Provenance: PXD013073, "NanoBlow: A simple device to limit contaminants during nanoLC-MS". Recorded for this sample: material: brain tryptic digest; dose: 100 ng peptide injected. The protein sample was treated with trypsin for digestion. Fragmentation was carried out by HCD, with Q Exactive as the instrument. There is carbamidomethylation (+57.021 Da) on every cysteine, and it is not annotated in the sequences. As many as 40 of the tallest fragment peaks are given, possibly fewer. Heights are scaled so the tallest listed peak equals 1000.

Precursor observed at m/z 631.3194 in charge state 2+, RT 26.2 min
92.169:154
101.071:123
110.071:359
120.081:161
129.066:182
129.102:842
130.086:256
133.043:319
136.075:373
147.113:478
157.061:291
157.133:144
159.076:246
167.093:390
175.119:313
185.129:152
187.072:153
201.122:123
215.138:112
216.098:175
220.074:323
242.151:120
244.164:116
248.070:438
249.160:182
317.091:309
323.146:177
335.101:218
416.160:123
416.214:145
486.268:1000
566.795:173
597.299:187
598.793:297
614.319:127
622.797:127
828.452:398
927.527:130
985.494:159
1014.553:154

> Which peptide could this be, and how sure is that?
CSSVTLQPGANK (0.99)

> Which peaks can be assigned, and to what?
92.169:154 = unassigned
101.071:123 = Q immonium
110.071:359 = unassigned
120.081:161 = unassigned
129.066:182 = internal GA
129.102:842 = y1-18
130.086:256 = y1-17
133.043:319 = a1
136.075:373 = unassigned
147.113:478 = y1
157.061:291 = unassigned
157.133:144 = unassigned
159.076:246 = unassigned
167.093:390 = unassigned
175.119:313 = unassigned
185.129:152 = unassigned
187.072:153 = unassigned
201.122:123 = internal VT
215.138:112 = internal TL
216.098:175 = unassigned
220.074:323 = a2
242.151:120 = internal LQ
244.164:116 = unassigned
248.070:438 = b2
249.160:182 = unassigned
317.091:309 = b3-18
323.146:177 = unassigned
335.101:218 = b3
416.160:123 = b4-18
416.214:145 = unassigned
486.268:1000 = y5
566.795:173 = unassigned
597.299:187 = y6-17
598.793:297 = unassigned
614.319:127 = y6
622.797:127 = parent-17^2+
828.452:398 = y8
927.527:130 = y9
985.494:159 = unassigned
1014.553:154 = y10